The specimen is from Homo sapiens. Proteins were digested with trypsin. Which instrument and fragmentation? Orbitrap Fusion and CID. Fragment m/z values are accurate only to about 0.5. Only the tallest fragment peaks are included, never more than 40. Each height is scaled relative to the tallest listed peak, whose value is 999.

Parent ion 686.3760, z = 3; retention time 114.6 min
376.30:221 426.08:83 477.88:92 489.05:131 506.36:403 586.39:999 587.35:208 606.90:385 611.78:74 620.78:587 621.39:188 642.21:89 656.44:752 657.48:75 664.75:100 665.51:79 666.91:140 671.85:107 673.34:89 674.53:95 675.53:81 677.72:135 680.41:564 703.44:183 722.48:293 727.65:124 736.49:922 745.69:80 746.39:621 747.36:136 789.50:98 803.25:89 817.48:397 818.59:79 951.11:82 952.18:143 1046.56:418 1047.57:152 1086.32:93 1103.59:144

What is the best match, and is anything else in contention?
#1 [TMT6plex]-LVNFPMDGHAC[Carbamidomethyl]PLK[TMT6plex] | high, 99%

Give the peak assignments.
376.30	y1
477.88	y6^2+
506.36	y7^2+
586.39	y3
587.35	y3 isotope
611.78	b9-H2O^2+
620.78	b9^2+
656.44	b10^2+
677.72	y10^2+
680.41	prec-H2O^3+
703.44	b4
736.49	b11^2+
746.39	y4
747.36	y4 isotope
817.48	y5
818.59	y5 isotope
1046.56	b7
1047.57	b7 isotope
1103.59	b8

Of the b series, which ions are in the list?
b4, b7, b8, b9, b10 and b11.

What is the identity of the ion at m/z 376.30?
mz=376.30; ion=y1; description=the last residue (K), charge 1+

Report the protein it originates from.
Gamma-aminobutyric acid receptor subunit alpha-6 (GABRA6, Q16445), residues 160 to 173.